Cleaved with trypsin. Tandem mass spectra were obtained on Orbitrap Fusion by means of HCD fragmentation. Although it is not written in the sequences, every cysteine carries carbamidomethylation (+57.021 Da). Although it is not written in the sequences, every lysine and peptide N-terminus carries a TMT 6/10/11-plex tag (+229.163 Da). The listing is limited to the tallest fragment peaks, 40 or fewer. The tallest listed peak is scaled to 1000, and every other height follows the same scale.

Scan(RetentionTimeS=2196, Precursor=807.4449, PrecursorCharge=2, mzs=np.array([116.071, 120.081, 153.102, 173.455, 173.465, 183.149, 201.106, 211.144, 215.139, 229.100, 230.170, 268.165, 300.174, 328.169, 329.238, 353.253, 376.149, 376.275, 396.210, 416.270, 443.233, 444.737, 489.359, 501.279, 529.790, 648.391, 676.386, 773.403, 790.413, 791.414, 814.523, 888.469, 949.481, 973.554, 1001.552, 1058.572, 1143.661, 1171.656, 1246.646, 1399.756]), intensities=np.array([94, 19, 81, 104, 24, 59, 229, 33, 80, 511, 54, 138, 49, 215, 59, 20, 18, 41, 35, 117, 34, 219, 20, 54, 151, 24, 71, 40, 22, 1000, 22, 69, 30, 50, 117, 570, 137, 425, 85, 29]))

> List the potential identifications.
1. VSPYDPIGLPMVP | 99%

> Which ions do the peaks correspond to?
y1 at 116.071; PI-CO internal at 183.149; PM-CO internal at 201.106; PI internal at 211.144; y2 at 215.139; PM internal at 229.100; whole tag at 230.170; PIG internal at 268.165; y3-H2O at 328.169; b1 at 329.238; PYD internal at 376.149; b2 at 416.270; y4 at 443.233; a4 at 648.391; b4 at 676.386; b5-H2O at 773.403; b5 at 791.414; b6 at 888.469; a7 at 973.554; b7 at 1001.552; b8 at 1058.572; a9 at 1143.661; b9 at 1171.656; b11 at 1399.756

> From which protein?
Serine/threonine-protein kinase VRK3 (VRK3, Q8IV63), residues 462 to 474.

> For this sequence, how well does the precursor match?
Calculation gives m/z 807.4442, hence an error of +0.9 ppm.

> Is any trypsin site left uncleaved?
There are none.